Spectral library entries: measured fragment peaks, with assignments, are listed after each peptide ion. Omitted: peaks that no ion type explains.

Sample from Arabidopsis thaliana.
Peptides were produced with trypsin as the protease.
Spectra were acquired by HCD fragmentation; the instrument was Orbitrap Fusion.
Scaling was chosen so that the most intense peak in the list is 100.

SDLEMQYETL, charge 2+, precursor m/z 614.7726
86.096 (53%) <imm(L/I)> / 102.054 (12%) <imm(E)> / 132.101 (49%) <y1> / 136.075 (32%) <imm(Y)> / 175.071 (10%) <a2> / 203.066 (23%) <b2> / 215.139 (25%) <y2-H2O> / 233.149 (100%) <y2>
243.134 (28%) <int LE> / 260.106 (26%) <int MQ> / 265.118 (11%) <int YE-CO> / 293.113 (28%) <int YE> / 316.150 (33%) <b3> / 344.181 (12%) <y3-H2O> / 358.161 (8%) <int DLE> / 371.139 (19%) <int EMQ-H2O>
376.150 (8%) <int YET-H2O> / 389.149 (13%) <int EMQ> / 394.162 (13%) <int YET> / 403.161 (7%) <int QYE-H2O> / 417.199 (9%) <a4> / 421.172 (11%) <int QYE> / 423.171 (12%) <int MQY> / 427.183 (13%) <b4-H2O>
445.193 (38%) <b4> / 507.246 (17%) <y4-H2O> / 552.213 (10%) <int EMQY> / 576.234 (16%) <b5> / 635.300 (8%) <y5-H2O> / 704.292 (14%) <b6> / 867.359 (10%) <b7>
Confidence: confident